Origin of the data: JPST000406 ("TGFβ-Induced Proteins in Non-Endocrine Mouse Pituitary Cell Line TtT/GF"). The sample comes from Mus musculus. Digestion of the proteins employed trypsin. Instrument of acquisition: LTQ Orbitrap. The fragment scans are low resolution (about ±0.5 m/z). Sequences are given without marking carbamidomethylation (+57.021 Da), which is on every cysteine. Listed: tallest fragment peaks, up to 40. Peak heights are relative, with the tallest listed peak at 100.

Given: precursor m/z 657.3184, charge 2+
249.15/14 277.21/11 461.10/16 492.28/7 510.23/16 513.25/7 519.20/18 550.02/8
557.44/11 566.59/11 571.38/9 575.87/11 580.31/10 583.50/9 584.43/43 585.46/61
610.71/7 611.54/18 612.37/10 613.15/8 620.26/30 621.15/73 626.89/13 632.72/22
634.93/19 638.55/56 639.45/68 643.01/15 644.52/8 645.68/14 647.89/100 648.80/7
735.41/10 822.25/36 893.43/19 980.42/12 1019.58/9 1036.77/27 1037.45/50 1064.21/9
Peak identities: 461.10 y4+ | 621.15 y5+ +C | 735.41 y6+ +N | 822.25 y7+ +S | 893.43 y8+ +A | 980.42 y9+ +S | 1037.45 y10+ +G | 519.20 y10++ | 575.87 y11++ +L | 277.21 b2+ +YL | 492.28 b5+ +GSA | 1064.21 b10+ | 249.15 a2+ | 647.89 precursor-H2O++
Interpretation: YLGSASNCPNPK(+6) (0.99)
Mods: a heavy SILAC label on K12
Formula: C49[13C]6H86N16O19S
Theoretical neutral mass: 1312.6177 Da
Precursor mass error: +3.4 ppm
Explained intensity: 43%
Bonds covered: 9 of 11
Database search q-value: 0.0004
Protein match: Leucine-rich repeat-containing protein 58 (Lrrc58, Q3UGP9)
Protein's organism: Mus musculus
Neutral mass: 1312.622 Da
Order not shown by the fragments: P9-N10, P11-K12